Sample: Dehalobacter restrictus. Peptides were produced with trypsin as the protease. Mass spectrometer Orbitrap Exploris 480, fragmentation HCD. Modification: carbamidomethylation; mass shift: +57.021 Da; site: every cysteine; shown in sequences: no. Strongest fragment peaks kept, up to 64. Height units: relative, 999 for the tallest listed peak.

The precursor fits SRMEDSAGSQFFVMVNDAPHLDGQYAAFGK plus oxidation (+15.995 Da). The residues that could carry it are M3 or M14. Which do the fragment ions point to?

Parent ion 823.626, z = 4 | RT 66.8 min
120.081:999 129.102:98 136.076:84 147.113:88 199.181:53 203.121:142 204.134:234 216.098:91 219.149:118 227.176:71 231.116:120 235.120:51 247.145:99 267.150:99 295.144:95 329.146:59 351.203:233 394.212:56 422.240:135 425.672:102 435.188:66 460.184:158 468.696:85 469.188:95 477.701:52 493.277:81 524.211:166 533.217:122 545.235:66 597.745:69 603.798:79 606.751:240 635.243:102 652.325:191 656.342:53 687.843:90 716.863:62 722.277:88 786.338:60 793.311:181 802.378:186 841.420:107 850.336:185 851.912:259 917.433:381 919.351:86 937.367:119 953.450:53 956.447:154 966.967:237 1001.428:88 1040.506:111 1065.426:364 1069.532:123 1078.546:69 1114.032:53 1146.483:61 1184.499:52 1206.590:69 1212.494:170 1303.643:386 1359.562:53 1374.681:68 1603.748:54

The peptide is SRM[+15.9949]EDSAGSQFFVMVNDAPHLDGQYAAFGK; the site is M3. Localization to M3 is in line with b11^2 at 606.751, y17^2 at 917.433 and b10 at 1065.426; localization to M14 is not.

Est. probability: 0.99
Identified fragments: imm F 120.081, y1-18 129.102, imm Y 136.076, y1 147.113, VM-28 internal 203.121, y2 204.134, SQ internal 216.098, VM internal 231.116, PH internal 235.120, y5^2 247.145, FF-28 internal 267.150, FF internal 295.144, VND internal 329.146, y3 351.203, FFV internal 394.212, y4 422.240, b8^2 425.672, b9-18^2 460.184, b9^2 469.188, y5 493.277, b10-18^2 524.211, b10^2 533.217, b11-18^2 597.745, y11^2 603.798, b11^2 606.751, b5 635.243, y12^2 652.325, y6 656.342, y13^2 687.843, b6 722.277, b14-18^2 786.338, b7 793.311, y15^2 802.378, y8 841.420, b8 850.336, y16^2 851.912, y17^2 917.433, b9-18 919.351, b9 937.367, y9 956.447, y18^2 966.967, b10-64 1001.428, y19^2 1040.506, b10 1065.426, y10 1069.532, y20^2 1114.032, a11 1184.499, y11 1206.590, b11 1212.494, y12 1303.643, b12 1359.562, y13 1374.681, y15 1603.748